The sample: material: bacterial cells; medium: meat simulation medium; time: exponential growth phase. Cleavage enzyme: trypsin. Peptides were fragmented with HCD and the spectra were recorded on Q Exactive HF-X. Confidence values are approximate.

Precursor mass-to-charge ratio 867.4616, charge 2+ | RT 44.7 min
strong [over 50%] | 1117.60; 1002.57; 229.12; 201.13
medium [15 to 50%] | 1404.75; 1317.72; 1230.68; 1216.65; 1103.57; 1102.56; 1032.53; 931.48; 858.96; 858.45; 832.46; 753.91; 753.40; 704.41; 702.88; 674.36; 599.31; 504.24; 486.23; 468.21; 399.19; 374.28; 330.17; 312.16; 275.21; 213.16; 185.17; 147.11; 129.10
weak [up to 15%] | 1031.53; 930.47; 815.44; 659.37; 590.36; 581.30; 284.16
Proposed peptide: DLTSSIDGLQNSEVKK (confident)
Modifications: none; Calculated monoisotopic mass: 1732.8843 Da; Bond coverage: 12 of 15; Precursor neutral mass: 1732.909 Da
Interpreted peaks: y1-H2O 129.10, y1 147.11, a2 201.13, b2 229.12, y2 275.21, b3-H2O 312.16, b3 330.17, y3 374.28, b4-H2O 399.19, b5-H2O 486.23, b5 504.24, y5 590.36, b6-H2O 599.31, y12++ 659.37, y13++ 702.88, y6 704.41, y14++ 753.40, y14++ isotope 753.91, y7-NH3 815.44, y7 832.46, precursor-H2O++ 858.45, precursor-NH3++ 858.96, y9 1002.57, y10 1117.60, y11 1230.68, y12 1317.72, y13 1404.75